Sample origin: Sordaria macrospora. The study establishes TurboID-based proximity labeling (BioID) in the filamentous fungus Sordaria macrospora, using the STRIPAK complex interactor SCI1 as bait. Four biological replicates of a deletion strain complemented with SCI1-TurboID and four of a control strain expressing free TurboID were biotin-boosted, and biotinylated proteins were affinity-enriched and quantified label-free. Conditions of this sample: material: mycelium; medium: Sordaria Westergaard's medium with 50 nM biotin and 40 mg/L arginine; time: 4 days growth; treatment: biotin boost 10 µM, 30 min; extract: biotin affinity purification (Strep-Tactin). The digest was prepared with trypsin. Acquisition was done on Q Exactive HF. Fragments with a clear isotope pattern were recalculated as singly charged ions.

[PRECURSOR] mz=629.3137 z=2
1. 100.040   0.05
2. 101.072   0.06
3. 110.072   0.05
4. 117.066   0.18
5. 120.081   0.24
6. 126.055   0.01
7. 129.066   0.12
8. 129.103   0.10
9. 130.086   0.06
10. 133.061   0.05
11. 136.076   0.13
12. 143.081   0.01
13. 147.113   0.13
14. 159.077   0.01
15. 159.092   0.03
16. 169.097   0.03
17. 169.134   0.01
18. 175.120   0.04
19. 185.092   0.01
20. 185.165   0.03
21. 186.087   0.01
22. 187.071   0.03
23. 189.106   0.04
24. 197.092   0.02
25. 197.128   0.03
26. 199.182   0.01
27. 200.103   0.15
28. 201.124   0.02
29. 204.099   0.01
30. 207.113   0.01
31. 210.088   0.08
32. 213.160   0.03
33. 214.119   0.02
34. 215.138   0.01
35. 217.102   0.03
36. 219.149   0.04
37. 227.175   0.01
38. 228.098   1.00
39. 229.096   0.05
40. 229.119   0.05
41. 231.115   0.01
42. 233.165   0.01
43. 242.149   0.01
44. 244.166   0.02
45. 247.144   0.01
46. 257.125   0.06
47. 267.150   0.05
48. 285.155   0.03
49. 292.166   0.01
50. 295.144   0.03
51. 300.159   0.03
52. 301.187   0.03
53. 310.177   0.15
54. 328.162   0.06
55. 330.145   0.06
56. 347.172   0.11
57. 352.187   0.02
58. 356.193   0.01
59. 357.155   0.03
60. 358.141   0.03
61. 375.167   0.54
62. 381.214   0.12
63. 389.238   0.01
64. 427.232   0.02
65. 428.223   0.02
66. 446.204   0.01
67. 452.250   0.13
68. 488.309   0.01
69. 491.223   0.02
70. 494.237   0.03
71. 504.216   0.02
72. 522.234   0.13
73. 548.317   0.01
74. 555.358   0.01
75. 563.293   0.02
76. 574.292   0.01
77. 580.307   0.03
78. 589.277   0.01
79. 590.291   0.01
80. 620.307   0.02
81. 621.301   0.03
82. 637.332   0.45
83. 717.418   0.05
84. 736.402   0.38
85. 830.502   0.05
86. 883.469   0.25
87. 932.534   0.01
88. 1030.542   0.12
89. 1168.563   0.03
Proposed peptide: [Formyl]-AQFFVGQAAYK [90%]
Modified residues: formylation on the N-terminus | Elemental formula: C60H84N14O16 | Calculated mass: 1256.6190 Da | Explained intensity: 76% | From protein: Putative tetrahydroxynaphthalene reductase (teh, A7DWM4) | Species: Sordaria macrospora | Precursor neutral mass: 1256.613 Da
Ion assignments: 147.113 y1, 310.177 y2, 381.214 y3, 452.250 y4, 580.307 y5, 637.332 y6, 736.402 y7, 883.469 y8, 1030.542 y9, 100.040 b1, 228.098 b2, 375.167 b3, 522.234 b4, 621.301 b5, 129.103 y1-H2O, 130.086 y1-NH3, 292.166 y2-H2O, 210.088 b2-H2O, 357.155 b3-H2O, 358.141 b3-NH3, 200.103 a2, 347.172 a3, 494.237 a4, 620.307 prec-H2O^2, 143.081 AA internal, 186.087 GQ internal, 219.149 FV-CO internal, 247.144 FV internal, 257.125 GQA internal, 267.150 FF-CO internal, 285.155 VGQ internal, 295.144 FF internal, 328.162 GQAA internal, 356.193 VGQA internal, 101.072 immonium Q, 120.081 immonium F, 136.076 immonium Y